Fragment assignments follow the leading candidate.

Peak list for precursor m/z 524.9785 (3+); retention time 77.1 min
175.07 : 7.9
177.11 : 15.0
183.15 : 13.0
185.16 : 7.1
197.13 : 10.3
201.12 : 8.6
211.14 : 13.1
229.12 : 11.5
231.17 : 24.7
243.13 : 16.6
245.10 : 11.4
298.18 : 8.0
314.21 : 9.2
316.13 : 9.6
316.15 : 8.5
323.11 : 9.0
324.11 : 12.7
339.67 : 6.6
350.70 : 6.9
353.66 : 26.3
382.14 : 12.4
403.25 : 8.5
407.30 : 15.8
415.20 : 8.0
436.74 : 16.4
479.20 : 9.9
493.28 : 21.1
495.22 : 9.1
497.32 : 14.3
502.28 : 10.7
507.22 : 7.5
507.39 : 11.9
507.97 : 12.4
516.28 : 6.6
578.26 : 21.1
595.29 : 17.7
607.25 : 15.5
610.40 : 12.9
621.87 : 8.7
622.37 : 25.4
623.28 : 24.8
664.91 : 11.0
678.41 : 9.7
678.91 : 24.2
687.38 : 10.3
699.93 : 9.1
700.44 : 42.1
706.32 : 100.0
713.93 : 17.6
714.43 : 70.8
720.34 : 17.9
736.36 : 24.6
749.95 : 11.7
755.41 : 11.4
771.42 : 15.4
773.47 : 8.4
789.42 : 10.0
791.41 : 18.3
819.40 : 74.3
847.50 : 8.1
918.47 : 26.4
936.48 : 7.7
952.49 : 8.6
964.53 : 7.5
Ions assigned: 687.38 [y7] | 497.32 [b4] | 610.40 [b5 +I] | 773.47 [b6 +Y] | 621.87 [b10^2] | 678.41 [b11^2 +L] | 713.93 [b12^2 +A]
Candidate: RQVLIYLARELAAG
Posterior probability: 90%
Competing matches: none
Modifications: none
Formula: C71H121N21O19
Calculated mass: 1571.9148 Da
Mass error: -0.7 ppm
Explained intensity: 8%
Bond coverage: 7 of 13
Organism: Homo sapiens

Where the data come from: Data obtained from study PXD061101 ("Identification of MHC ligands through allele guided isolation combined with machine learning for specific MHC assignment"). Species: Homo sapiens. Experimental condition: strain: LP-1; material: cell line MHC class I immunopeptides; extract: 50% acetonitrile C18 elution. Sample preparation did not include digestion with a protease. Mass spectrometer: Q Exactive. Fragmentation method: HCD.